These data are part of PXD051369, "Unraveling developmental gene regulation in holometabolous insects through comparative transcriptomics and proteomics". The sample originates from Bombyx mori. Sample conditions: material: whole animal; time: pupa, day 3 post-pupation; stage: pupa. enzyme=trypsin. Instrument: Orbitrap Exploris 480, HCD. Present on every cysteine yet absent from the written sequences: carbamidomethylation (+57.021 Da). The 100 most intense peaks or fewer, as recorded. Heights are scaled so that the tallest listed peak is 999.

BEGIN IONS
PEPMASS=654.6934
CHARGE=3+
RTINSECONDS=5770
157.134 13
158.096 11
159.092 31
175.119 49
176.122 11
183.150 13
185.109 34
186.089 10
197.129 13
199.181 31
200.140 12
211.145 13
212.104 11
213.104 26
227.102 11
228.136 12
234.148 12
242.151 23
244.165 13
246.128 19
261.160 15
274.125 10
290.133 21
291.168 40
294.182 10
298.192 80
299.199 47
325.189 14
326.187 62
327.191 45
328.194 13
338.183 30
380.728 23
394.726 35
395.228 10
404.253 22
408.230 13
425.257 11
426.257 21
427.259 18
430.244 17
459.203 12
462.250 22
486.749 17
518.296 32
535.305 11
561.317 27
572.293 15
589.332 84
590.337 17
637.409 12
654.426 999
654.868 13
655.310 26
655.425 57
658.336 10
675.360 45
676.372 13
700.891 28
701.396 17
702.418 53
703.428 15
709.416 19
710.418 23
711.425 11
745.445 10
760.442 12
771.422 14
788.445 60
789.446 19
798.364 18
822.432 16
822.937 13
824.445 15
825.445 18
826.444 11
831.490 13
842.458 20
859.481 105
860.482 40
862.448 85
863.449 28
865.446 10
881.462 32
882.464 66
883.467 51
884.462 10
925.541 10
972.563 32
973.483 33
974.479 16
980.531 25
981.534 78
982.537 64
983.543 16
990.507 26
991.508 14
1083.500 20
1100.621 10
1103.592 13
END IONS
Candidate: NPIHVNLALQCIANIGSK [0.99]
Modified residues: only the fixed ones | Elemental formula: C85H144N26O25S | Calculated monoisotopic mass: 1961.0517 Da | Explained intensity: 35% | Bond coverage: 15 of 17 | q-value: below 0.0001
What each peak is: 234.148 y(2); 291.168 y(3); 404.253 y(4); 518.296 y(5); 589.332 y(6); 702.418 y(7); 862.448 y(8); 990.507 y(9); 1103.592 y(10); 212.104 b(2); 325.189 b(3); 462.250 b(4); 561.317 b(5); 675.360 b(6); 338.183 b(6)++; 788.445 b(7); 394.726 b(7)++; 859.481 b(8); 430.244 b(8)++; 972.563 b(9); 1100.621 b(10); 973.483 y(9)-NH3; 486.749 y(9)-H2O++; 658.336 b(6)-NH3; 771.422 b(7)-NH3; 842.458 b(8)-NH3; 831.490 a(8); 981.534 precursor++; 183.150 int. PI-CO; 186.089 int. AN; 200.140 int. NL-CO; 211.145 int. PI; 228.136 int. NL; 242.151 int. LQ; 246.128 int. CI-CO; 274.125 int. CI; 459.203 int. CIAN; 395.228 b(7)++ isotope; 590.337 y(6) isotope; 789.446 b(7) isotope; 860.482 b(8) isotope; 863.449 y(8) isotope; 974.479 y(9)-NH3 isotope; 991.508 y(9) isotope